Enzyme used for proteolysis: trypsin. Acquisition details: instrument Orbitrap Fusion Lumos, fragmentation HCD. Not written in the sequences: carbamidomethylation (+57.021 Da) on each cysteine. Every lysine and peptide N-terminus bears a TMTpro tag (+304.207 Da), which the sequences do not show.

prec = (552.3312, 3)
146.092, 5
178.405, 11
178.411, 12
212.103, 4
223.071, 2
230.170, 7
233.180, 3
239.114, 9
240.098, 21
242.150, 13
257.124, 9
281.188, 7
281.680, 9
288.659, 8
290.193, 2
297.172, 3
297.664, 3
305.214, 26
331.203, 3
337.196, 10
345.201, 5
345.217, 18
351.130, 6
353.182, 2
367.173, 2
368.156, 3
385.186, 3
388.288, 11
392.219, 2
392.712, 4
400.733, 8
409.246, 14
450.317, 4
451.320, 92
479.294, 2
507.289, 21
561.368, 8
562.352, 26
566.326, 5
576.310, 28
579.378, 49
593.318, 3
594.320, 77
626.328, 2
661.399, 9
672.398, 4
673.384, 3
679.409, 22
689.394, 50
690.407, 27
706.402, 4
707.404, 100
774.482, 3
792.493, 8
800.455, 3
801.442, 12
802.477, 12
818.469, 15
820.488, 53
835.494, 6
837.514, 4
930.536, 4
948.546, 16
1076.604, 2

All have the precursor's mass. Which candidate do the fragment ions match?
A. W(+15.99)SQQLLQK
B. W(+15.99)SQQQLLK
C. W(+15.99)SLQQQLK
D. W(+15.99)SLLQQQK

Candidate D. How many b and y ions does each candidate match? 6 for A, 3 for B, 4 for C and 10 for D.

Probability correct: 90%
Labelled peaks: LQ internal 242.150, QQ internal 257.124, y(2)-NH3++ 281.680, y(2)++ 290.193, whole tag 305.214, QQQ internal 385.186, y(1) 451.320, a(1) 479.294, b(1) 507.289, y(2)-H2O 561.368, y(2)-NH3 562.352, a(2) 566.326, b(2)-H2O 576.310, y(2) 579.378, b(2) 594.320, a(3) 679.409, b(3)-H2O 689.394, y(3)-NH3 690.407, b(3) 707.404, a(4) 792.493, b(4)-H2O 802.477, y(4)-NH3 818.469, b(4) 820.488, y(4) 835.494, b(5)-H2O 930.536, b(5) 948.546, b(6) 1076.604